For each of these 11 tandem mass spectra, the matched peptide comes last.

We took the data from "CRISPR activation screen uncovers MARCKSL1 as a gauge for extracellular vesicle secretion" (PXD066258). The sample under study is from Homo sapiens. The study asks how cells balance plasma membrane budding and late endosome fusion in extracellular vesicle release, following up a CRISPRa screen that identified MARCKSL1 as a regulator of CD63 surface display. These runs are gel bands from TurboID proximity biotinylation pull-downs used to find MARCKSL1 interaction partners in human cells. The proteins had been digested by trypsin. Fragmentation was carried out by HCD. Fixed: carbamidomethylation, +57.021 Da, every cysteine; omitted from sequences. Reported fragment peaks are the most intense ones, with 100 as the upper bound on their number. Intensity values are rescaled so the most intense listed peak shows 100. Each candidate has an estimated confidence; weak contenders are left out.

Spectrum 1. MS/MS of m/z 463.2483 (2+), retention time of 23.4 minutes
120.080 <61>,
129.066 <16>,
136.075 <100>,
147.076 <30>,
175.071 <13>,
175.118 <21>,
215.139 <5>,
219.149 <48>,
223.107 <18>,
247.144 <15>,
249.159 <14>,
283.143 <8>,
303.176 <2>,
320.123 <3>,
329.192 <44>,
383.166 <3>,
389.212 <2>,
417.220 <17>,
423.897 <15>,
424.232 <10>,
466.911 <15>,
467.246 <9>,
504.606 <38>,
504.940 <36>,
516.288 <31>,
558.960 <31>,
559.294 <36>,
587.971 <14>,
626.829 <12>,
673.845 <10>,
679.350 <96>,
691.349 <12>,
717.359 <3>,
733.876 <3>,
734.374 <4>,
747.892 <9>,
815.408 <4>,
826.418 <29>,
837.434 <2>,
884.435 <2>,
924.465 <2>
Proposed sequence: VFYVNQR [high, 99%]
Order not fixed by the main ion series: none
What each peak is: 136.075 imm. Y, 679.350 y5, 120.080 imm. F, 219.149 a2, 516.288 y4, 826.418 y6, 175.118 y1, 417.220 y3, 247.144 b2, 303.176 y2

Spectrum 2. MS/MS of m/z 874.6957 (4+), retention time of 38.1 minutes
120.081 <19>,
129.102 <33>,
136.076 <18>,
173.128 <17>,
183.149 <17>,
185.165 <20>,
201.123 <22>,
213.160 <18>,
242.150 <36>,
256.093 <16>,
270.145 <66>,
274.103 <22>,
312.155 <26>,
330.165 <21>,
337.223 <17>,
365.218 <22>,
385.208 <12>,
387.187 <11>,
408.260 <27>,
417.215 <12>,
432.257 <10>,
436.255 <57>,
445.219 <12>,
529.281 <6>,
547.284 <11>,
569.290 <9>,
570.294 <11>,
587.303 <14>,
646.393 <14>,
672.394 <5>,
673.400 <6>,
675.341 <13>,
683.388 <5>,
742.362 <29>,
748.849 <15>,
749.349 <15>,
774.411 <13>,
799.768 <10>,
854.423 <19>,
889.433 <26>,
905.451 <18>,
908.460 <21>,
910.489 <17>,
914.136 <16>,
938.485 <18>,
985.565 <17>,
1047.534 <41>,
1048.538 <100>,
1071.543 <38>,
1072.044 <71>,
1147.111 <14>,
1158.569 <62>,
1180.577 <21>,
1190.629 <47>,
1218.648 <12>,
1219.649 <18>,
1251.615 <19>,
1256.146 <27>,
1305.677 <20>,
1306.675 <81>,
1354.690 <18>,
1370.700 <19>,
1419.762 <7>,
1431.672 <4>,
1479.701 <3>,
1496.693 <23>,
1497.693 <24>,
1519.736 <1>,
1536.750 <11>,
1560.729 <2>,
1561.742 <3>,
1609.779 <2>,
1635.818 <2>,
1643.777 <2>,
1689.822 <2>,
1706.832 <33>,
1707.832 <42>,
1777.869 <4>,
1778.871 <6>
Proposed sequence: [+42.0106]-AGVFPYRGPGNPVPGPLAPLPDYMSEEKLQEK [fairly high, 90%]
Order not fixed by the main ion series: A1-V3, P5-N11, P12-V13, P14-L17, P21-K32
What each peak is: 1072.044 y19^2+i, 270.145 b3, 1158.569 b11, 436.255 internal-PGPLA, 1707.832 y14+i, 1071.543 y19^2, 242.150 a3, 129.102 y1-H2O, 1706.832 y14, 889.433 y15^2, 1497.693 y12+i, 1496.693 y12, 365.218 internal-PGPL, 120.081 imm. F, 136.076 imm. Y, 1354.690 b13, 749.349 y12^2+i, 748.849 y12^2, 417.215 b4, 387.187 y3-NH3, 1778.871 y15+i, 1777.869 y15, 1609.779 y13

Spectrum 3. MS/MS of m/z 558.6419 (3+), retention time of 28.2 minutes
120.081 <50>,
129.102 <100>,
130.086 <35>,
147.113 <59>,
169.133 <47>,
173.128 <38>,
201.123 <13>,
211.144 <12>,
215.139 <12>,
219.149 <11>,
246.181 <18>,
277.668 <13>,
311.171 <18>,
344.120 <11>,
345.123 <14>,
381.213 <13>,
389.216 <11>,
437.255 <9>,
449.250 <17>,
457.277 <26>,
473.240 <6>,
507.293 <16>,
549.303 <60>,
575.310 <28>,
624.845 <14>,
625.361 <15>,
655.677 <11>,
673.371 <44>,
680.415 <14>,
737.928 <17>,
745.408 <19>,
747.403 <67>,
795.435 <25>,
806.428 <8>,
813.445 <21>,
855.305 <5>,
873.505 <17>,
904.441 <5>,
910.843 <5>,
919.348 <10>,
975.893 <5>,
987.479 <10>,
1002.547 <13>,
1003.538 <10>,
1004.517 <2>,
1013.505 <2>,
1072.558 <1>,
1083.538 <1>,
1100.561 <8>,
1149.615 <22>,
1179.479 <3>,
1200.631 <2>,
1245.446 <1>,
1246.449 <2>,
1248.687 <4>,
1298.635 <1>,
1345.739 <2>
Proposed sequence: QSLPVFEKQEEIVK [high, 99%]
Order not fixed by the main ion series: Q1-L3, Q9-I12
What each peak is: 129.102 y1-H2O, 147.113 y1, 120.081 imm. F, 673.371 y11^2, 130.086 y1-NH3, 575.310 y9^2, 1149.615 y9, 745.408 y6, 311.171 b3-H2O, 246.181 y2, 873.505 y7, 449.250 y11^3, 507.293 b5-H2O, 624.845 y10^2, 1002.547 y8, 437.255 y7^2, 473.240 internal-PVFE, 1248.687 y10, 1345.739 y11, 1298.635 b11-NH3

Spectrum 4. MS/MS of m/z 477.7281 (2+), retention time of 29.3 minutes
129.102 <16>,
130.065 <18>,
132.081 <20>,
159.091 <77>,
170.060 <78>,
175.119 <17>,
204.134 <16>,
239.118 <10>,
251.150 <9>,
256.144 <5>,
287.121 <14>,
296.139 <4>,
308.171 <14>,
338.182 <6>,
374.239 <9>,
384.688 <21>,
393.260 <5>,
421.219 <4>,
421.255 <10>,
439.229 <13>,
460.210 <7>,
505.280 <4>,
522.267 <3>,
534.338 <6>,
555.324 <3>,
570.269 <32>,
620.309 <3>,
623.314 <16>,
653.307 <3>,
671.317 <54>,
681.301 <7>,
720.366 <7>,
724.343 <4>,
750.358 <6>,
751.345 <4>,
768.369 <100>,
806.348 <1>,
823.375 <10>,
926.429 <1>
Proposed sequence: WPTMTYR [high, 99%]
Order not fixed by the main ion series: none
What each peak is: 768.369 y6, 159.091 imm. W, 671.317 y5, 570.269 y4, 384.688 y6^2, 175.119 y1, 439.229 y3, 338.182 y2, 750.358 y6-H2O, 256.144 a2, 421.219 y3-H2O, 751.345 y6-NH3, 653.307 y5-H2O

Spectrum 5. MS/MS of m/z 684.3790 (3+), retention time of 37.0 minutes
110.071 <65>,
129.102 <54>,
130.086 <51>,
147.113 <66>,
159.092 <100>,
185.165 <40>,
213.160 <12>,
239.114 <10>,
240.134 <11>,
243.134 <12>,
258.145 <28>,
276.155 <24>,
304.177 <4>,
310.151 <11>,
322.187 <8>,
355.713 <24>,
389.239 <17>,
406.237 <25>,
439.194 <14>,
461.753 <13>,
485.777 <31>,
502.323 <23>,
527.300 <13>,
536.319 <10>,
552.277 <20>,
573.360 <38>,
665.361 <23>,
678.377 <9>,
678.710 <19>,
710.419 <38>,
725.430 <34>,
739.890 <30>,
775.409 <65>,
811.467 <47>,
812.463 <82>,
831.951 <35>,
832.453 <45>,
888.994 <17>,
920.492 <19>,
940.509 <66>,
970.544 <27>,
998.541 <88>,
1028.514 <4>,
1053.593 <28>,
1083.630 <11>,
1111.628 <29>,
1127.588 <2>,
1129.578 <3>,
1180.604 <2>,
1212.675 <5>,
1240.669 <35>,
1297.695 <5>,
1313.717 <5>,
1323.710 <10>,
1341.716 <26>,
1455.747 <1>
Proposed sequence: LVNRIESWLETHALLEK [high, 99%]
Order not fixed by the main ion series: L1-V2, N3-I5
What each peak is: 159.092 imm. W, 998.541 b8, 812.463 b7, 940.509 y8, 147.113 y1, 110.071 imm. H, 775.409 b13^2, 129.102 y1-H2O, 130.086 y1-NH3, 811.467 y7, 832.453 b14^2+i, 185.165 a2, 710.419 y6, 573.360 y5, 831.951 b14^2, 1240.669 b10, 725.430 b6, 739.890 b12^2, 1111.628 b9, 1053.593 y9, 258.145 y2-H2O, 970.544 a8, 1341.716 b11, 406.237 y7^2, 355.713 y6^2, 276.155 y2, 502.323 y4, 678.710 precursor-NH3^3, 389.239 y3, 439.194 internal-ETHA, 527.300 y9^2, 461.753 y8-H2O^2, 213.160 b2, 243.134 internal-IE, 1083.630 a9, 310.151 internal-THA, 239.114 internal-TH, 1323.710 b11-H2O, 678.377 precursor-H2O^3, 322.187 internal-HAL, 1313.717 a11, 1212.675 a10, 1455.747 y12

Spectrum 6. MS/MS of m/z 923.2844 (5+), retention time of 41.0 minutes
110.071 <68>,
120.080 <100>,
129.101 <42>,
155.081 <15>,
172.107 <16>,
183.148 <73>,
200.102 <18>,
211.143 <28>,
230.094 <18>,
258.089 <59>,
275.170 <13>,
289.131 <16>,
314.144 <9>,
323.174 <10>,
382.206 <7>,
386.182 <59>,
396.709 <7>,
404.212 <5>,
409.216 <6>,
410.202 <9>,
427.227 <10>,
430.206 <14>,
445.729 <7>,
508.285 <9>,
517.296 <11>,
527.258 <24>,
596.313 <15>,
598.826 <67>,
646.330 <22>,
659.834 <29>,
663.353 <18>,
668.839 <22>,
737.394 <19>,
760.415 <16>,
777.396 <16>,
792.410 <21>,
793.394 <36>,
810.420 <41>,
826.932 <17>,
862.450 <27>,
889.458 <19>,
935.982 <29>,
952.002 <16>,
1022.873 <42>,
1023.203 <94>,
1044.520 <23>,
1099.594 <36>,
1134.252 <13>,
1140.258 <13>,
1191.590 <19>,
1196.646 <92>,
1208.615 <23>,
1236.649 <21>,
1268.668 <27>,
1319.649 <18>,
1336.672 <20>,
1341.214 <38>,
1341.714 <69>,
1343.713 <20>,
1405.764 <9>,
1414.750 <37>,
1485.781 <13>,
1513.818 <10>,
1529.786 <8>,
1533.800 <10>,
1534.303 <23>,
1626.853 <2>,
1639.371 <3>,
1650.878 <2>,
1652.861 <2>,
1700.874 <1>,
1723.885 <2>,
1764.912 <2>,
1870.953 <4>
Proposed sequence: QANLVHFPPGFQPIPCKPLFFDLALNHVAFPPLEDKLEQK [high, 99%]
Order not fixed by the main ion series: Q1-A2, V5-H6, P8-F11, P13-I14, P15-K17, P18-L25, P32-L33, D35-K36, Q39-K40
What each peak is: 120.080 imm. F, 1023.203 y26^3+i, 1196.646 y10, 183.148 internal-PI-CO, 1341.714 y23^2+i, 110.071 imm. H, 598.826 y10^2, 258.089 internal-PC, 386.182 internal-PCK, 129.101 y1-H2O, 1022.873 y26^3, 810.420 b7, 1341.214 y23^2, 1414.750 y12, 1099.594 y9, 793.394 b7-NH3, 659.834 b12-H2O^2, 211.143 internal-PI, 527.258 internal-PPGFQ, 1044.520 b10-NH3, 1208.615 b11, 1534.303 y26^2+i, 668.839 b12^2, 646.330 b6-NH3, 792.410 b7-H2O, 1336.672 b12, 1343.713 y11, 889.458 y7, 1191.590 b11-NH3, 230.094 internal-PC-CO, 1319.649 b12-NH3, 663.353 b6, 200.102 b2, 760.415 y6, 172.107 a2, 289.131 internal-CK, 155.081 internal-PG, 430.206 internal-PGFQ, 275.170 y2, 517.296 y4, 323.174 b6-H2O^2, 1533.800 y26^2, 1513.818 y13, 427.227 b4, 314.144 b3, 410.202 b4-NH3, 508.285 b5-H2O, 1529.786 b14-NH3, 396.709 b7-H2O^2, 445.729 b8-NH3^2, 409.216 b4-H2O, 404.212 y3, 1764.912 y15, 1650.878 y14

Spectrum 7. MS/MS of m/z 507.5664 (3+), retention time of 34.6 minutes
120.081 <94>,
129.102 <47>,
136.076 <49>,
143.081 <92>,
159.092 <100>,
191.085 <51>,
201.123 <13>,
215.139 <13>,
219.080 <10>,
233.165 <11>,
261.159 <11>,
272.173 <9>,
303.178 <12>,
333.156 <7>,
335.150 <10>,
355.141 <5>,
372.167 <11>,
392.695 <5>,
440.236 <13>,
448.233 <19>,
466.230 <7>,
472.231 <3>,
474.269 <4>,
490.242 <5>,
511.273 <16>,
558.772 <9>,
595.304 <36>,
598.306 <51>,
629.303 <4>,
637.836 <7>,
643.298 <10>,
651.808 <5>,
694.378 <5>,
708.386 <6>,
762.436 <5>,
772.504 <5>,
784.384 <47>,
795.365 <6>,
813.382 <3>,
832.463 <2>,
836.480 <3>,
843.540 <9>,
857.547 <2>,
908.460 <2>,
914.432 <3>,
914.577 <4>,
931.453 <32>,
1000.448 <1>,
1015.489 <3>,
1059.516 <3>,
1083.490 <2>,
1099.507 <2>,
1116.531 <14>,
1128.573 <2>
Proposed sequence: SMWGQFWSAHQR [high, 99%]
Order not fixed by the main ion series: S1-M2, Q11-R12
What each peak is: 159.092 imm. W, 120.081 imm. F, 191.085 a2, 598.306 y5, 784.384 y6, 931.453 y7, 511.273 y4, 1116.531 y9, 440.236 y3, 303.178 y2, 372.167 internal-WGQ, 219.080 b2, 643.298 y10-NH3^2, 558.772 y9^2, 333.156 internal-GQF, 466.230 y7^2, 392.695 y6^2, 651.808 y10^2, 1059.516 y8, 914.432 y7-NH3, 1099.507 y9-NH3

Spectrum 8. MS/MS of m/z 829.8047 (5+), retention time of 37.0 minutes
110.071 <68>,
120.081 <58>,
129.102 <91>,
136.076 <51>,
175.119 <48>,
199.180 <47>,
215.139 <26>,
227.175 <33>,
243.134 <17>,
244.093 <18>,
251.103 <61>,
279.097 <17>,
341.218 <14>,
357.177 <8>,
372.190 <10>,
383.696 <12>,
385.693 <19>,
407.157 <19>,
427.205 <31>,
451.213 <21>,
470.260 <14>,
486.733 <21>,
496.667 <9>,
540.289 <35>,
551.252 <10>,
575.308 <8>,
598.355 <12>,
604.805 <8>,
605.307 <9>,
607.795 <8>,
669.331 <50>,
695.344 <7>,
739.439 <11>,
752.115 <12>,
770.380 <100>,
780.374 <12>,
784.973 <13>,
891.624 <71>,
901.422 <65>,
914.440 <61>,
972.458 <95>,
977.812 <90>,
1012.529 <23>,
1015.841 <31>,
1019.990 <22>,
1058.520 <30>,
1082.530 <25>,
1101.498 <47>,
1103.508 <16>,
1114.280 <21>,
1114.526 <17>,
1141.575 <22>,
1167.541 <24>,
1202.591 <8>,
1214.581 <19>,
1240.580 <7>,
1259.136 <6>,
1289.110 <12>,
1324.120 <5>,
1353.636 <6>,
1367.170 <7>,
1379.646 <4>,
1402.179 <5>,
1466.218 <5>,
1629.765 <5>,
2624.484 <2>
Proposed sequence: ILNEKPTTDEPEKAVEDINEHITDAQLEAMTELHDR [high, 99%]
Order not fixed by the main ion series: P6-D9, P11-V15, E16-I22, T23-A25, H34-D35
What each peak is: 770.380 y6, 972.458 y8, 977.812 b26^3, 110.071 imm. H, 901.422 y7, 669.331 y5, 175.119 y1, 199.180 a2, 1101.498 y9, 540.289 y4, 227.175 b2, 427.205 y3, 1058.520 b28^3, 215.139 internal-IT, 1167.541 y20-NH3^2, 1012.529 b9, 1141.575 b10, 486.733 y8^2, 451.213 y7^2, 385.693 y6^2, 1214.581 y10, 244.093 internal-NE, 243.134 internal-LE, 470.260 b4, 341.218 b3, 598.355 b5, 372.190 internal-NEK, 551.252 y9^2, 607.795 y10^2, 357.177 internal-LNE, 1240.580 y21^2, 1466.218 b26^2, 1629.765 y14, 1402.179 b25^2

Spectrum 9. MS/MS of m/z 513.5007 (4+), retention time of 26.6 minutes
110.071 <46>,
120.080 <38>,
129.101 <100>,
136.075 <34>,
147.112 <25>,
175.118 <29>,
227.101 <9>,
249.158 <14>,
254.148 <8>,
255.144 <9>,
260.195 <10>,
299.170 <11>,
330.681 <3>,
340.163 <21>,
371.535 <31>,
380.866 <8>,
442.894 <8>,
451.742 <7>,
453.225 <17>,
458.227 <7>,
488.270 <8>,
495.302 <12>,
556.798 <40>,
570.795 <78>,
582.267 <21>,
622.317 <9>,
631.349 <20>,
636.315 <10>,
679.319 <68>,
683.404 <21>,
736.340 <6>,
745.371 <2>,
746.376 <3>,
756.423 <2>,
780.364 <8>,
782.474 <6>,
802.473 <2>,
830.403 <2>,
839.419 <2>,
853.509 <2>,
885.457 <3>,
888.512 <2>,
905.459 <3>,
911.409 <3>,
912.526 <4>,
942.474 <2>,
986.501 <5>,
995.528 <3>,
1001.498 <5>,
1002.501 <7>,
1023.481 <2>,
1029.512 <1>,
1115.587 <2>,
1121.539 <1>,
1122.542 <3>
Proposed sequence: ARFERLETHMTPEMFR [high, 99%]
Order not fixed by the main ion series: A1-R5, L6-E7, T8-H9, M14-F15
What each peak is: 570.795 b9^2, 679.319 y5, 110.071 imm. H, 120.080 imm. F, 175.118 y1, 340.163 y5^2, 582.267 y4, 453.225 y3, 636.315 b10^2, 227.101 internal-PE, 780.364 y6, 380.866 b9^3, 451.742 b7^2, 458.227 b11^3, 986.501 b8-NH3, 330.681 b5^2, 911.409 y7, 885.457 b7-NH3

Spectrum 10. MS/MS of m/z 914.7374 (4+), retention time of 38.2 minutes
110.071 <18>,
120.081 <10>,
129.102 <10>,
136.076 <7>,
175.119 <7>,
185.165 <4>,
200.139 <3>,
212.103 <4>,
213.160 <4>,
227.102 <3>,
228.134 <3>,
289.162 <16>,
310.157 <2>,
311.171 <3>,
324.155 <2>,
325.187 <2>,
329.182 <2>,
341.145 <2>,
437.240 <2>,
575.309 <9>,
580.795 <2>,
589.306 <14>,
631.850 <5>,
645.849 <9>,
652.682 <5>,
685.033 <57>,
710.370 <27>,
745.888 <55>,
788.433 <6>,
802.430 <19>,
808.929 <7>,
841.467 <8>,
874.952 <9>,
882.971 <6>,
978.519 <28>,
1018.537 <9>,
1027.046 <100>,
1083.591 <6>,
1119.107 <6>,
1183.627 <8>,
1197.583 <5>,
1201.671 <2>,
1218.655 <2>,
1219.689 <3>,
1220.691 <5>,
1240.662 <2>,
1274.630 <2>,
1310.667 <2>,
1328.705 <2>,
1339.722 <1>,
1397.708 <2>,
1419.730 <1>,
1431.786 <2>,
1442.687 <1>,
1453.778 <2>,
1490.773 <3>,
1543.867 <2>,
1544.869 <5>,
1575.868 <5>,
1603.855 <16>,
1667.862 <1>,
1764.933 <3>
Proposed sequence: LTNLNVDRNHLEALPPEIGGCVALSVLSLRDNR [fairly high, 90%]
Order not fixed by the main ion series: L1-N3, L4-H10, P16-I18, G19-D31
What each peak is: 1027.046 y19^2, 685.033 y19^3, 745.888 b13^2, 978.519 y18^2, 710.370 b12^2, 802.430 b14^2, 110.071 imm. H, 289.162 y2, 1603.855 b14, 589.306 b10^2, 645.849 b11^2, 1018.537 y19-NH3^2, 1183.627 y22^2, 808.929 y15^2, 175.119 y1, 1083.591 y20^2, 1119.107 y21^2, 1575.868 a14, 652.682 y18^3, 213.160 internal-VL, 185.165 internal-VL-CO, 227.102 internal-PE, 228.134 internal-NL, 200.139 internal-NL-CO, 311.171 b3-H2O, 1490.773 b13, 329.182 b3, 324.155 internal-PPE, 580.795 b10-NH3^2, 437.240 internal-LPPE, 1419.730 b12

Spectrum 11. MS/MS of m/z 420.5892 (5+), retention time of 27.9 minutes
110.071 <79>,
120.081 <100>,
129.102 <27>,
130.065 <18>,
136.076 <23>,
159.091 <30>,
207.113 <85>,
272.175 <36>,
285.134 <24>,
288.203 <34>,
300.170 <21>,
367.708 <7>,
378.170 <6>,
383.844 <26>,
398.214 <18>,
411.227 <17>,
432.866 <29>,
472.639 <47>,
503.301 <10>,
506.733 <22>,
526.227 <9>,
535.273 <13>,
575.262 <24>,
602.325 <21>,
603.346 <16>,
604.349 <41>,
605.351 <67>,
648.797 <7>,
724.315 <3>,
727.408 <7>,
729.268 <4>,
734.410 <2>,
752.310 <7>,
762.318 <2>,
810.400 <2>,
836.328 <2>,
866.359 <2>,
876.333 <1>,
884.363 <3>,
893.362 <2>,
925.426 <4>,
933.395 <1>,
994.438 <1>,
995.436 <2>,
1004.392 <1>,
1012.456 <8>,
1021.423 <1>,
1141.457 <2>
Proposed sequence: WLQDEMFHSDFQHHNK [high, 99%]
Order not fixed by the main ion series: W1-L2, Q3-M6, F11-Q12, H14-K16
What each peak is: 120.081 imm. F, 110.071 imm. H, 272.175 a2, 159.091 imm. W, 432.866 y10^3, 129.102 y1-H2O, 383.844 y9^3, 575.262 y9^2, 285.134 internal-FH, 506.733 y8^2, 300.170 b2, 398.214 y3, 535.273 y4, 526.227 b4-NH3, 1012.456 y8, 648.797 y10^2, 925.426 y7, 810.400 y6, 995.436 y8-NH3